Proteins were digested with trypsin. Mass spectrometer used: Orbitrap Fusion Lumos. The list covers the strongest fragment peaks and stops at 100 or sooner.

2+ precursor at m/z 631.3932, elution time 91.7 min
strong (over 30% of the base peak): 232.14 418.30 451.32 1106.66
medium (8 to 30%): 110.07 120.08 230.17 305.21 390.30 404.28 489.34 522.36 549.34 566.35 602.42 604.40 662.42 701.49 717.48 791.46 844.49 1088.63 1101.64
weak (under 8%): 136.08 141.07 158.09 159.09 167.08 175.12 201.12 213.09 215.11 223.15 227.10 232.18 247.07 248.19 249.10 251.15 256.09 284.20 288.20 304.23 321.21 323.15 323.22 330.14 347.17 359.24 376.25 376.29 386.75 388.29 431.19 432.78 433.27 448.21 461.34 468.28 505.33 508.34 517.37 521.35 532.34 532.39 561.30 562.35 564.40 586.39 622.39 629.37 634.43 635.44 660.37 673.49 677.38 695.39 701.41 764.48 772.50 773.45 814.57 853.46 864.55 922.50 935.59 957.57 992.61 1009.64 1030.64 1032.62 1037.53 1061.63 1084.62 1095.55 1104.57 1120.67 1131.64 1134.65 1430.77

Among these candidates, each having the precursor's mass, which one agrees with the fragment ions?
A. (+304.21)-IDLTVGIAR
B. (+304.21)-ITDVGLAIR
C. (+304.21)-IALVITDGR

C. b and y ion matches: 4 for A, 5 for B and 14 for C.

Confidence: very high, 99%
Marked peaks:
  158.09 y1-NH3
  175.12 y1
  215.11 y2-NH3
  232.14 y2
  284.20 int(ALV)
  305.21 whole tag
  330.14 y3-NH3
  347.17 y3
  390.30 a1
  418.30 b1
  431.19 y4-NH3
  448.21 y4
  461.34 a2
  489.34 b2
  561.30 y5
  602.42 b3
  622.39 precursor-H2O^2
  660.37 y6
  673.49 a4
  701.49 b4
  773.45 y7
  814.57 b5
  844.49 y8
  1030.64 b7